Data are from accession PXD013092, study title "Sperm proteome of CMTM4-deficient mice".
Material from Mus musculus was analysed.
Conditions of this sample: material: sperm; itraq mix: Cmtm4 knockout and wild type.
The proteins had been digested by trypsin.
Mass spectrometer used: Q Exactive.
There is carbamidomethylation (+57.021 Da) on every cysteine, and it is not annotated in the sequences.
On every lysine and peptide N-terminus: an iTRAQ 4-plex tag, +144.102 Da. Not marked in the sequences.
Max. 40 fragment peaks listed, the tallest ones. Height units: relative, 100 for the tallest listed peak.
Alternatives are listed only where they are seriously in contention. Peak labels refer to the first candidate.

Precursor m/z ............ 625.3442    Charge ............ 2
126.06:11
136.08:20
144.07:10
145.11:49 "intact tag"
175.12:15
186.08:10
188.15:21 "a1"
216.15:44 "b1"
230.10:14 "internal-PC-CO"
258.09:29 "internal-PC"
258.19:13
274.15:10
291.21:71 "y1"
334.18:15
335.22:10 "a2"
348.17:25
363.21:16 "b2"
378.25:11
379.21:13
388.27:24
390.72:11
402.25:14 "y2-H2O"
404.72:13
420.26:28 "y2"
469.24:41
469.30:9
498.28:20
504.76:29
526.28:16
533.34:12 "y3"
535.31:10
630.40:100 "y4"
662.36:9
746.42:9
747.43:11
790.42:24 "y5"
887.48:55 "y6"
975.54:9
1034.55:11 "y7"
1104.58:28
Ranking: {"AFPCPLEK": 0.99}
Error: -3.3 ppm
Backbone bonds with an ion: 7 of 7
From protein: Actin-related protein T2 (Actrt2, Q9D9L5)
Position in protein: 203-210
Residues the ladder does not order: none